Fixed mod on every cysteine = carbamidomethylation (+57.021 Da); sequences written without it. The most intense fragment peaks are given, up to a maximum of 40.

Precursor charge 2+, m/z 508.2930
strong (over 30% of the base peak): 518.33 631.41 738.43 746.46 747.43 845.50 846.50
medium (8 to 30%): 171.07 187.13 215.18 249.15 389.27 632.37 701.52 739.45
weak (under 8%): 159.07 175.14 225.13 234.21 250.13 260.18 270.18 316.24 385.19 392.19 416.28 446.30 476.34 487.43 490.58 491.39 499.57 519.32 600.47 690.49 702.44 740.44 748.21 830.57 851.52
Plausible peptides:
* GIVDIETLR (99%)
PTMs: none; Chemical formula: C44H78N12O15; Theoretical neutral mass: 1014.5710 Da; Mass error: +0.5 ppm; Neutral mass: 1014.571 Da; Order not fixed by the main ion series: G1-I2, T7-L8
Peak annotations: 171.07 -> b2, 175.14 -> y1, 316.24 -> y5^2, 385.19 -> b4, 389.27 -> y3, 518.33 -> y4, 519.32 -> y4+i, 631.41 -> y5, 632.37 -> y5+i, 746.46 -> y6, 747.43 -> y6+i, 845.50 -> y7, 846.50 -> y7+i

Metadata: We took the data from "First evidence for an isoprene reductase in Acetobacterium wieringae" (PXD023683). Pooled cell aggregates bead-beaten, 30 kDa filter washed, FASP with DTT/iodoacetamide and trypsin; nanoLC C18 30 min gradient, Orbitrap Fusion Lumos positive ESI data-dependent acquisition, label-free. Sample conditions: organism: enrichment culture (Acetobacterium wieringae and Comamonas sp.); material: cells; medium: H2/bicarbonate minimal medium; treatment: isoprene; time: 10 days. Digestion protease: trypsin. Fragmentation: HCD; instrument: Orbitrap Fusion Lumos. MS2 resolution: low (0.5 m/z tolerance).